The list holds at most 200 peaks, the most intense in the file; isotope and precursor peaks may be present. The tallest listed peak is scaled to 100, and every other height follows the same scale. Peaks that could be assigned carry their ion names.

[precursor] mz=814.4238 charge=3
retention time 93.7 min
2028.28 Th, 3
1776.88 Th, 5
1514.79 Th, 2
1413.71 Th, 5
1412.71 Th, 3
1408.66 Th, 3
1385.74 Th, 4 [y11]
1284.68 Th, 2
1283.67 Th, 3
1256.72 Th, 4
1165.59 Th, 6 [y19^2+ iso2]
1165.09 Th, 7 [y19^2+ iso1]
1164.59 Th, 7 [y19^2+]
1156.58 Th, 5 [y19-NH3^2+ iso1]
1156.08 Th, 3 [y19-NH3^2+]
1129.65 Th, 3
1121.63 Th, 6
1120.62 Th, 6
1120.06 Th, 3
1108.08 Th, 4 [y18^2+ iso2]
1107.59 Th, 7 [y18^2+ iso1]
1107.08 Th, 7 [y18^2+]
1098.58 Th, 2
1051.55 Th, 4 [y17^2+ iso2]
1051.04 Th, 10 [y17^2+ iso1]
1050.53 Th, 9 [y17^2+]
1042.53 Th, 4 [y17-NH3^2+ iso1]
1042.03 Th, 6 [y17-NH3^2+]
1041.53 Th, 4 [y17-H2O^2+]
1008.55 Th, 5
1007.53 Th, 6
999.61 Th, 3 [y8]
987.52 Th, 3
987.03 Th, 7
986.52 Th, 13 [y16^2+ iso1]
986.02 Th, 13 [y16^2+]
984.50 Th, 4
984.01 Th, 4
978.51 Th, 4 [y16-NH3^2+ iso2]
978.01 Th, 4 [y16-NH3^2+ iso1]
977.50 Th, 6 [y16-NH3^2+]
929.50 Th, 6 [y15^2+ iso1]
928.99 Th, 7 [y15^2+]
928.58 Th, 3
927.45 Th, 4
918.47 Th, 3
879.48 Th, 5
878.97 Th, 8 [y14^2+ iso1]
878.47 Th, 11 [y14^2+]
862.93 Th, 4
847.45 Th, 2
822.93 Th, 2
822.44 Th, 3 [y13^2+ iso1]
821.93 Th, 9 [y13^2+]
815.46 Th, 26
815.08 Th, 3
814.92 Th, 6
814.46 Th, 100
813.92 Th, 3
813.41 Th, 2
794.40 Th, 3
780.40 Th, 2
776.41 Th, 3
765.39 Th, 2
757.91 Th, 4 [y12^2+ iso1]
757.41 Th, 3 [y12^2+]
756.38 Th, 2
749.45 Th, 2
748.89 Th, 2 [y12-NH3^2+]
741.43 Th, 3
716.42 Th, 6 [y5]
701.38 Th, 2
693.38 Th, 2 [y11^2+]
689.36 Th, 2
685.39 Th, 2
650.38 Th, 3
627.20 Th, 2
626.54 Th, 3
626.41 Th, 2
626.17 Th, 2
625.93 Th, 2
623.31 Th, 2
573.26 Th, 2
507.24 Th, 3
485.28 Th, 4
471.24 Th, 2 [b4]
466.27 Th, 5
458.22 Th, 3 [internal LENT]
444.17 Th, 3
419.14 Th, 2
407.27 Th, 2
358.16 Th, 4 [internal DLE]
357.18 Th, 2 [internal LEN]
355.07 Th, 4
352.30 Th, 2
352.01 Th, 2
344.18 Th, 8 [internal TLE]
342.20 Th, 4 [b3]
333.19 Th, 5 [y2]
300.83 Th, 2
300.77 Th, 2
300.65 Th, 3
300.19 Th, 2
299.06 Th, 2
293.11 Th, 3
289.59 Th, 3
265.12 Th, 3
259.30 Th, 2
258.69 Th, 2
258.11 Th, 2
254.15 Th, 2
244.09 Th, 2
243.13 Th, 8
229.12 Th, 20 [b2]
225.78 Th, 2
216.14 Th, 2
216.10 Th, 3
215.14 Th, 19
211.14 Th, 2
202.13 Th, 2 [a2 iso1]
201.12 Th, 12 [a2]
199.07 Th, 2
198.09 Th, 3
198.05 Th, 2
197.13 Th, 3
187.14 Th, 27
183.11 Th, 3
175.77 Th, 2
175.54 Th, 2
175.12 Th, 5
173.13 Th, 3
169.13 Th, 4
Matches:
1. IDLENTLEQEQEALVNRLWK | 99%
Modified residues: none; Mass error: -4.2 ppm; Intensity explained: 37%; Bonds covered: 12 of 19; Source protein: Coiled-coil domain-containing protein 6 (CCDC6, Q16204); Position in protein: 200-219; Organism: Homo sapiens; Order not fixed by the main ion series: E10-E12, A13-V15, N16-L18, W19-K20

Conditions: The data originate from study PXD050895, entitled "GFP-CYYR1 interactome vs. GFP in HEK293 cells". The sample is from Homo sapiens. Sample conditions: strain: HEK293; material: cell lysate; extract: GFP-Trap affinity pull-down. The protease here was trypsin. Acquired on Q Exactive HF-X with HCD.